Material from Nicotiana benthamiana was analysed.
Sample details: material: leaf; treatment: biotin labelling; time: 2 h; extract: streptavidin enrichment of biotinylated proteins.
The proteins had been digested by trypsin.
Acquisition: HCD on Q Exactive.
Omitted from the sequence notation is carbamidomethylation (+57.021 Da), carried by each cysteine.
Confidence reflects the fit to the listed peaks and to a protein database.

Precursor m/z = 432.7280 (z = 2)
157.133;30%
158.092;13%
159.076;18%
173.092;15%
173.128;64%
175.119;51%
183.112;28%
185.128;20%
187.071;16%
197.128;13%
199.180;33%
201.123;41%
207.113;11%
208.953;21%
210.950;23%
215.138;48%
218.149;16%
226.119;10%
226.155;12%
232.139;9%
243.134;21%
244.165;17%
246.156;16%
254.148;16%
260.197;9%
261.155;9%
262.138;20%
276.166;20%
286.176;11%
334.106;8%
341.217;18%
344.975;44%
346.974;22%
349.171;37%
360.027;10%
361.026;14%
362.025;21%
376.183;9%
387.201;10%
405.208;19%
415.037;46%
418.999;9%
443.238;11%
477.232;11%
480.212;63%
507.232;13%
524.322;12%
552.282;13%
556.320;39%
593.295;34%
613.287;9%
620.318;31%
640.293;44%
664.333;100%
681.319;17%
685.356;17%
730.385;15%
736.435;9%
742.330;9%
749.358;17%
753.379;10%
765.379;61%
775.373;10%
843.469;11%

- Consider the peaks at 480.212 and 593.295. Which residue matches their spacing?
  The two peaks differ by 113.083; this matches leucine or isoleucine (L/I), residue mass 113.084.

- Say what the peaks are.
    262.138 y2
  349.171 y3
  480.212 y4
  593.295 y5
  664.333 y6
  765.379 y7
  201.123 b2
  183.112 b2-H2O
  254.148 b3-H2O
  173.128 a2
  244.165 a3
  286.176 internal TAI
  334.106 internal MSD

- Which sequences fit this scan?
  VTAIMSDK
P(correct): 99%

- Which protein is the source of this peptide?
  Elongation factor TuB, chloroplastic-like (LOC107822214, A0A1S4CSG9, Nicotiana tabacum), residues 428 to 435.

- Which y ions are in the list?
  y2, y3, y4, y5, y6 and y7.